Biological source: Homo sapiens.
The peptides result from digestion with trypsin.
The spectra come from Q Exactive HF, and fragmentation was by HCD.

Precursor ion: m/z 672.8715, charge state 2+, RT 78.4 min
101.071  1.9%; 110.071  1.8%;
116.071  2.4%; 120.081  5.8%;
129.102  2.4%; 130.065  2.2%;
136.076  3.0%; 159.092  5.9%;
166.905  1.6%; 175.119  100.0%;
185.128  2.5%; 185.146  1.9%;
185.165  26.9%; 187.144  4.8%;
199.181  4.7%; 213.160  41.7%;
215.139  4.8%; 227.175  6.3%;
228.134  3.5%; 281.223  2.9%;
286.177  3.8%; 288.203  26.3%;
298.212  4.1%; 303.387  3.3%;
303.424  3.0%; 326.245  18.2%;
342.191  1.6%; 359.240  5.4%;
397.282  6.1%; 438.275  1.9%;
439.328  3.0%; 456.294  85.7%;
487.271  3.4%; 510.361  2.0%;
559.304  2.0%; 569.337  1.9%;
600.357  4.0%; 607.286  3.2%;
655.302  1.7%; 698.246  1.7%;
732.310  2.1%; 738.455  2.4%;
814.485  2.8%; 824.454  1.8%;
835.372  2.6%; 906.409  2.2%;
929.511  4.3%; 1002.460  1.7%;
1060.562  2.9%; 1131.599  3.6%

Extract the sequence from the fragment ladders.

In neutral form, the 2+ precursor at m/z 672.8715 has a mass of 1343.728 Da.

y ions: C-terminus first, starting mass water plus a proton (19.018):
y1 175.119: +156.101 = R
y2 288.203: +113.084 = L/I
y3 359.240: +71.037 = A
y4 456.294: +97.054 = P
y5 607.286: +150.992 = C(+47.98)
y7 835.372: +228.086 = a gap that may be M + P, or N + N (this step gives no order)
y8 906.409: +71.037 = A
Subtract the last y ion from the whole peptide (MH+): 438.33 = an unassigned stretch

b ladder (N-terminus first), start = proton (1.007):
b2 213.160: +212.153 = a gap that may be L/I + V (this step gives no order)
b3 326.245: +113.085 = L/I
b4 439.328: +113.083 = L/I
b5 510.361: +71.033 = A
b7 738.455: +228.094 = a gap that may be D + L/I, or E + V, or M + P, or N + N (this step gives no order)

Putting the steps together: [212.153]LLA[228.094]C[Trioxidation]PALR. This is not a full sequence. Mass does not tell L from I, so L stands for either.

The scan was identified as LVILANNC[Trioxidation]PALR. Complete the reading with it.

212.153 Da is LV, whose residues add up to 212.152.
228.094 Da is NN, whose residues add up to 228.086.
Calculated mass 1343.723 Da; observed 1343.728 Da.

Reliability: 90%
Labelled peaks: 175.12 is y1, 456.29 is y4, 213.16 is b2, 185.17 is a2, 288.20 is y2, 326.25 is b3, 227.18 is internal-IL, 397.28 is internal-VILA, 359.24 is y3, 199.18 is internal-IL-CO, 298.21 is internal-ILA, 607.29 is y5, 439.33 is b4, 835.37 is y7, 185.13 is internal-LA, 738.46 is b7, 906.41 is y8, 510.36 is b5, 1002.46 is y9-NH3